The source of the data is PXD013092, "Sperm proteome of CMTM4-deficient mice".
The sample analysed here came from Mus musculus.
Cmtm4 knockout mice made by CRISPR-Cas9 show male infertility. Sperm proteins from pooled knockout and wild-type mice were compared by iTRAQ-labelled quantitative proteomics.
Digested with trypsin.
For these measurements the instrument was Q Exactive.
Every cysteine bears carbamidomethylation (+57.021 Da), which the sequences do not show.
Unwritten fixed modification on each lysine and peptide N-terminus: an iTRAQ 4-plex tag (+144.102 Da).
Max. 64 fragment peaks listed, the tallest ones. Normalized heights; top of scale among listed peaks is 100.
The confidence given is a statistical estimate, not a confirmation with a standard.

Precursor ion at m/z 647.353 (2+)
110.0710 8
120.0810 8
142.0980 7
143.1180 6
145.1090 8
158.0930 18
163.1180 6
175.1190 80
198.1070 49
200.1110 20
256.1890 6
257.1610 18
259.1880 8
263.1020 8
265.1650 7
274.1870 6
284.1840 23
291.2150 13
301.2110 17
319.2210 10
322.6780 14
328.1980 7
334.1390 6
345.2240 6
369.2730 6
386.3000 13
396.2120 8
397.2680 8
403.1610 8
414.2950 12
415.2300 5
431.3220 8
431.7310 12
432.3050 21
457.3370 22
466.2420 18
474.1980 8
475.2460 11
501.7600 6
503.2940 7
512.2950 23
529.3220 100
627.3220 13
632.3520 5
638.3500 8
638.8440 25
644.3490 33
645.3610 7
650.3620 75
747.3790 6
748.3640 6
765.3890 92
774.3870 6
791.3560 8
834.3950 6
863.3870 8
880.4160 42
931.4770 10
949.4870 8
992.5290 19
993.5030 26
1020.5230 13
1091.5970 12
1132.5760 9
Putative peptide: RLN[+0.9840]DFASAVR, 0.99
Monoisotopic mass: 1292.6959 Da
Share of listed intensity explained: 73%
Cleavages seen: 9 of 9
From protein: Cytochrome c oxidase subunit 5A, mitochondrial (Cox5a, P12787)
Species: Mus musculus
Order not shown by the fragments: none
Assignments: y1 (175.1190), y2 (274.1870), y3 (345.2240), y5 (503.2940), y6 (650.3620), y7 (765.3890), y8 (880.4160), y9 (993.5030), b1 (301.2110), b2 (414.2950), b3 (529.3220), b4 (644.3490), b5^2+ (396.2120), b6^2+ (431.7310), b7 (949.4870), b7^2+ (475.2460), b8 (1020.5230), y1-NH3 (158.0930), y2-NH3 (257.1610), y3-NH3 (328.1980), y4-NH3 (415.2300), y6-H2O (632.3520), y7-H2O (747.3790), y7-NH3 (748.3640), y8-NH3 (863.3870), b2-NH3 (397.2680), b3-NH3 (512.2950), b4-NH3 (627.3220), b5-NH3 (774.3870), b7-H2O (931.4770), b7-H2O^2+ (466.2420), b8-H2O^2+ (501.7600), a2 (386.3000), a8 (992.5290), precursor-H2O^2+ (638.3500), precursor-NH3^2+ (638.8440), int(DF) (263.1020), int(DFA) (334.1390), imm F (120.0810), whole tag (145.1090)